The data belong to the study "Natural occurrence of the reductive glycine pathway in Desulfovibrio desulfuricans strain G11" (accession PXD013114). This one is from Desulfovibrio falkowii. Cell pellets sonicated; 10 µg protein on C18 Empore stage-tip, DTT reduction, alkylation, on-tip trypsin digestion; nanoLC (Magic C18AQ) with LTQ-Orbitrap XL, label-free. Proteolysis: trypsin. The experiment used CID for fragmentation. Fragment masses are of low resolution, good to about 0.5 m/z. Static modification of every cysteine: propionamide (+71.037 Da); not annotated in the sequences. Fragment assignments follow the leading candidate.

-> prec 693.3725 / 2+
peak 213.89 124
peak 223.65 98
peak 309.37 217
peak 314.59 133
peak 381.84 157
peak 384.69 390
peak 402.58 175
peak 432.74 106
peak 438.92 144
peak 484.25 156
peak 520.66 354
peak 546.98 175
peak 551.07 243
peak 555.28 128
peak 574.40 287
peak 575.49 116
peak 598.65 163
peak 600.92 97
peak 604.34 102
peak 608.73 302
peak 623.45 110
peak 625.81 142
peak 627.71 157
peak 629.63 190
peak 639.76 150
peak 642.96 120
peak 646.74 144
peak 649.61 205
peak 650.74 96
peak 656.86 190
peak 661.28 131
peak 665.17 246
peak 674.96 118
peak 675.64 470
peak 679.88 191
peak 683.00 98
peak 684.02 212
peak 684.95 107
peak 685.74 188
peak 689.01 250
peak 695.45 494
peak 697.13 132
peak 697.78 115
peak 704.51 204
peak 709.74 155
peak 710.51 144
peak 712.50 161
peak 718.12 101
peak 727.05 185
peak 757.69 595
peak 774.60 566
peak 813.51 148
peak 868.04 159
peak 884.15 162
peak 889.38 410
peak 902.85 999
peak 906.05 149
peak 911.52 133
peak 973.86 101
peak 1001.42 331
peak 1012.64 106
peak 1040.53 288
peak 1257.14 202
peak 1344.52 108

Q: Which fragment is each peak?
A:
402.58 → y3
574.40 → y5
774.60 → y7
902.85 → y8
1001.42 → y9
551.07 → y10 2+
608.73 → y11 2+
484.25 → b5
575.49 → y5 isotope

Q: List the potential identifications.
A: VADVVQAEGDKVR
Confidence: very strong
Other possibilities: none close

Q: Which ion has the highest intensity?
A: At m/z 902.85 the ion is y8, which denotes the last 8 residues (QAEGDKVR), charge 1+.

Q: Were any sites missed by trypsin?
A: 1, after K11.

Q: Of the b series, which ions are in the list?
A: b5.